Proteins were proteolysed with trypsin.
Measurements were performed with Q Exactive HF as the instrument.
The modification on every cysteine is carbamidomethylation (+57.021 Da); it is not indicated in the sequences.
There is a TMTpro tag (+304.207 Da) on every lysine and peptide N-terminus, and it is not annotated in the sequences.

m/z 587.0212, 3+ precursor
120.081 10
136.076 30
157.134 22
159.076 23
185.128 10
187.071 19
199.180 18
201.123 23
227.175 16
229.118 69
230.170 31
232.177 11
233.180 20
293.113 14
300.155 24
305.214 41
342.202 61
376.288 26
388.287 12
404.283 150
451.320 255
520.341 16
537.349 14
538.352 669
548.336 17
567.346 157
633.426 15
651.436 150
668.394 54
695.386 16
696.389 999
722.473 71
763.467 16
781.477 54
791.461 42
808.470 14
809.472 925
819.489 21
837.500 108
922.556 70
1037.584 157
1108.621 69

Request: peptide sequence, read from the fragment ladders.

The precursor sits at m/z 587.0212 with charge 3+, so the neutral mass is 1758.042 Da.

We read the y series from the C-terminus, starting from water plus a proton (19.018):
y1 451.320: +432.302 = K(+304.21)
y2 538.352: +87.032 = S
y3 651.436: +113.084 = L/I
y4 722.473: +71.037 = A
y5 837.500: +115.027 = D
Between the last y ion and the whole peptide (MH+): 921.55 = a stretch that the mass alone does not identify

Series: b; read from: N-terminus; start: a proton (1.007):
b1 404.283: +403.276 = V with the terminal +304.21
b2 567.346: +163.063 = Y
b3 696.389: +129.043 = E
b4 809.472: +113.083 = L/I
b5 922.556: +113.084 = L/I
b6 1037.584: +115.028 = D
b7 1108.621: +71.037 = A
Difference between MH+ less water and the last b ion: 632.42 = a stretch that the mass alone does not identify

Peptide match VYELIDALSK; calc. mass 1758.042 Da. Note that the steps do not separate L from I.

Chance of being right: 0.99
Peak labels: 136.076 = imm(Y); 157.134 = int(AL-28); 159.076 = int(DA-28); 185.128 = int(AL); 187.071 = int(DA); 199.180 = int(LI-28); 201.123 = int(LS); 227.175 = int(LI); 229.118 = int(ID); 293.113 = int(YE); 300.155 = int(IDA); 305.214 = intact tag; 342.202 = int(LID); 376.288 = a1; 404.283 = b1; 451.320 = y1; 520.341 = y2-18; 538.352 = y2; 567.346 = b2; 633.426 = y3-18; 651.436 = y3; 668.394 = a3; 696.389 = b3; 722.473 = y4; 781.477 = a4; 791.461 = b4-18; 809.472 = b4; 819.489 = y5-18; 837.500 = y5; 922.556 = b5; 1037.584 = b6; 1108.621 = b7